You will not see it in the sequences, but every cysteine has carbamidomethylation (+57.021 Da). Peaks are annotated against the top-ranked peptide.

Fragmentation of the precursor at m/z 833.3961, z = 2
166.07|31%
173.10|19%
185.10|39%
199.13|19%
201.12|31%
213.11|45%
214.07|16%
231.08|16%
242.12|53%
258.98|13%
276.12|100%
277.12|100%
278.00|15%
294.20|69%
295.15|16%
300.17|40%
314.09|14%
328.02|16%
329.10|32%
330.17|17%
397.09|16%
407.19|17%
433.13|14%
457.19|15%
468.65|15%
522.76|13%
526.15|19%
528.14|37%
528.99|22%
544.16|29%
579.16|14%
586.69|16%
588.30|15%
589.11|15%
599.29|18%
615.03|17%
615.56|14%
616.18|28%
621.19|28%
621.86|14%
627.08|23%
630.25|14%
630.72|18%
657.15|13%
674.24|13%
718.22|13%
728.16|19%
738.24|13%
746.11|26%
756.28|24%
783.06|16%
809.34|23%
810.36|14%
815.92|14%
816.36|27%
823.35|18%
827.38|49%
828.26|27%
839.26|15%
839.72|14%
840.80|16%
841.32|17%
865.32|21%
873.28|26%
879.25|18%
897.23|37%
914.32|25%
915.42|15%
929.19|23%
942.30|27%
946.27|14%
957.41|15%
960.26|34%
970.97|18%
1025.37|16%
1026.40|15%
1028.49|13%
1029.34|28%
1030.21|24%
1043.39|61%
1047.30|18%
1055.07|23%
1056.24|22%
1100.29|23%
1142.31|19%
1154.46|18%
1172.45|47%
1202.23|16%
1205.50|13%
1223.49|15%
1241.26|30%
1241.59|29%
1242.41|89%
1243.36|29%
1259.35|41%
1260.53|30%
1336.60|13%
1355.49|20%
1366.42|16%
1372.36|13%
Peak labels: y1 at 166.07; a2 at 185.10; b2 at 213.11; y2-18 at 276.12; y2-17 at 277.12; y2 at 294.20; b3 at 300.17; b4 at 397.09; y3 at 407.19; b5 at 526.15; a6 at 599.29; b7-18 at 738.24; b7 at 756.28; b8-18 at 809.34; b8-18 13C at 810.36; b8 at 827.38; b8 13C at 828.26; y7 at 839.26; b9 at 914.32; b9 13C at 915.42; b10-18 at 1025.37; b10 at 1043.39; b11-18 at 1154.46; b11 at 1172.45; b12-18 at 1241.59; y12 at 1366.42
Peptide matches:
1) LVSPETEASEESLQF, probability 0.99
Mods: none
Calculated mass: 1664.7781 Da
Precursor error: -0.3 ppm
Explained intensity: 36%
Bonds covered: 12 of 14
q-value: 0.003
Order taken from the database: L1-V2, T6-E7

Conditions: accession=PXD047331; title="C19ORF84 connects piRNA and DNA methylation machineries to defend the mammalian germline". The analysed material came from Mus musculus. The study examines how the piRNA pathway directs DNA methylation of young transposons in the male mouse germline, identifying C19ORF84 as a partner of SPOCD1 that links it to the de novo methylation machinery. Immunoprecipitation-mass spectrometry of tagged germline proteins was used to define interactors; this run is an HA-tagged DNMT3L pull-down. Protease used: trypsin. MS instrument: Orbitrap Fusion Lumos | fragmentation: HCD. Fragment tolerance: 0.5 m/z.